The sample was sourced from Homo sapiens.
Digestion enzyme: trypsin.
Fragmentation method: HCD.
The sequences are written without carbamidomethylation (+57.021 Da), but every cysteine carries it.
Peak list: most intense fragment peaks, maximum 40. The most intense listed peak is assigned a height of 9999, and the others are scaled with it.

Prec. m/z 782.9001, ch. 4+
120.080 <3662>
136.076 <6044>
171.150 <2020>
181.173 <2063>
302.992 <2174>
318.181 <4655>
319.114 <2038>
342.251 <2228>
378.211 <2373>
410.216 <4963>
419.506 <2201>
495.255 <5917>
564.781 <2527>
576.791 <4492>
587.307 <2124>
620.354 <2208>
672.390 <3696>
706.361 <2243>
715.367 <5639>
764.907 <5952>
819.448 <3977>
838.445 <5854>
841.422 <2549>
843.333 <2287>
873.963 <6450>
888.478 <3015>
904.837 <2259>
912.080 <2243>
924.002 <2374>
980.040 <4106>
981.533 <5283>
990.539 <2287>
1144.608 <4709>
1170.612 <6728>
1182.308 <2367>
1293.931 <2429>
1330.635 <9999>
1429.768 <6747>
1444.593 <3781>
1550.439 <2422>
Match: FARTPVM[Oxidation]STYLVAFVVGEYDFVETRSK (prob. 60%)
Interpreted peaks: 120.080 (imm F), 136.076 (imm Y), 318.181 (internal-VAF), 410.216 (b7^2), 495.255 (b9-18^2), 672.390 (b6), 1330.635 (y11)